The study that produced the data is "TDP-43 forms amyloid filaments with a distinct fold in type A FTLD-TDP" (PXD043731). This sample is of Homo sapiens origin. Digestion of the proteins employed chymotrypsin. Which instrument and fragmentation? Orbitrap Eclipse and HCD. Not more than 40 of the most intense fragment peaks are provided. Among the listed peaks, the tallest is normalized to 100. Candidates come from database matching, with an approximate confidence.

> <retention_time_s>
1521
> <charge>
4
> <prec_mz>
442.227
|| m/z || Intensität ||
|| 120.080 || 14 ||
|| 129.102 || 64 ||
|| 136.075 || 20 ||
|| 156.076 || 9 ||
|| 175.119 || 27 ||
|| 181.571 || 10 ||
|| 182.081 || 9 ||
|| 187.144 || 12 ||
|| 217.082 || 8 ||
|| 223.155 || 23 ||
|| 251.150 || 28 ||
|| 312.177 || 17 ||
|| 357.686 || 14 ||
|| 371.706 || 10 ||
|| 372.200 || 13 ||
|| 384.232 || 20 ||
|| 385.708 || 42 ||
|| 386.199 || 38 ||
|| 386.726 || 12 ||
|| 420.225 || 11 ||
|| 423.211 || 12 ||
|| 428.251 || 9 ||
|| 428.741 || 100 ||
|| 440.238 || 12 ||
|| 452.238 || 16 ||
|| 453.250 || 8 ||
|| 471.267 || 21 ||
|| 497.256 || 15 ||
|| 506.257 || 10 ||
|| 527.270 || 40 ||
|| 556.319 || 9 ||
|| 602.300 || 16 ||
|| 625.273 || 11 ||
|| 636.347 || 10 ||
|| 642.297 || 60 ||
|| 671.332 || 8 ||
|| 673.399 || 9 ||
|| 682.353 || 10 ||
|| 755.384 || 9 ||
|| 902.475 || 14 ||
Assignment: HLSKSELDTIDSQHR
Reliability: confident
Modified residues: none | Matched intensity: 34% | Bonds covered: 8 of 14 | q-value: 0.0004 | From protein: Excitatory amino acid transporter 2 (SLC1A2, P43004) | Protein positions: 495-509 | Taxon: Homo sapiens
Annotation: 175.12 (y1 +R), 312.18 (y2 +H), 440.24 (y3 +Q), 527.27 (y4 +S), 642.30 (y5 +D), 755.38 (y6 +I), 251.15 (b2 +HL), 682.35 (b6), 506.26 (b9²⁺ +LDT), 423.21 (y3-NH3), 625.27 (y5-NH3), 497.26 (b9-H2O²⁺), 223.16 (a2)